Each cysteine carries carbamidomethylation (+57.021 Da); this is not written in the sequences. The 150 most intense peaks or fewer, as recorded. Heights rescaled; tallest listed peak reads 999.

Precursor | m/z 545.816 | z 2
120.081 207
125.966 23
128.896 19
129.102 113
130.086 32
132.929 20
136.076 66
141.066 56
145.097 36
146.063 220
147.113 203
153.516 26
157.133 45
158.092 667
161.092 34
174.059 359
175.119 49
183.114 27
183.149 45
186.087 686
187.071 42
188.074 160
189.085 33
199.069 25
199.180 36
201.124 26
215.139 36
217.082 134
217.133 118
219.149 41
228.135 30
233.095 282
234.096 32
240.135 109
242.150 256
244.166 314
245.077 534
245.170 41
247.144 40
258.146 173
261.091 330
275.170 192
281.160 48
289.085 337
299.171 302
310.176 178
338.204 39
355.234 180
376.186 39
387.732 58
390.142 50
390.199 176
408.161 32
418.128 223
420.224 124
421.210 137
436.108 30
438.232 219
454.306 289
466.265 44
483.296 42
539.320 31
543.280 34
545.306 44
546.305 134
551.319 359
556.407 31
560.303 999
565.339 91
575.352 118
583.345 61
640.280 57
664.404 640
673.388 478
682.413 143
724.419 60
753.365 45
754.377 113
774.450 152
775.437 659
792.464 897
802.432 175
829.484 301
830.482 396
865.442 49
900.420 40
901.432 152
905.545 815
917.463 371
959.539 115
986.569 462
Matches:
- NAIQLLQYK (prob. 99%)
Formula: C50H83N13O14; Monoisotopic mass: 1089.6182 Da; Matched intensity: 39%; Backbone bonds with an ion: 7 of 8; Observed mass: 1089.617 Da; Order taken from the database: N1-A2
Peak assignments: y1 at 147.113; y2 at 310.176; y3 at 438.232; y4 at 551.319; y5 at 664.404; y6 at 792.464; y7 at 905.545; b2 at 186.087; b3 at 299.171; y1-18 at 129.102; y1-17 at 130.086; y3-18 at 420.224; y3-17 at 421.210; y6-17 at 775.437; b3-18 at 281.160; a2 at 158.092; internal-IQL at 355.234; internal-QLLQ at 483.296; imm(Y) at 136.076

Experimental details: Species listed for the study: Spodoptera frugiperda and Trichoplusia ni. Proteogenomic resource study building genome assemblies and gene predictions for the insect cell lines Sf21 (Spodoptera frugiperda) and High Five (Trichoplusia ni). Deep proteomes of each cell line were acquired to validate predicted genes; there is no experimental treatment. Conditions of this sample: strain: High Five; material: cells; extract: tryptic peptides, high pH reversed-phase prefractionated; method: MaxQuant Andromeda peak list, HCD FTMS. Peptides were generated by digestion with trypsin. Peaks come from MaxQuant's processed lists, in which most multiply charged fragments are given as 1+.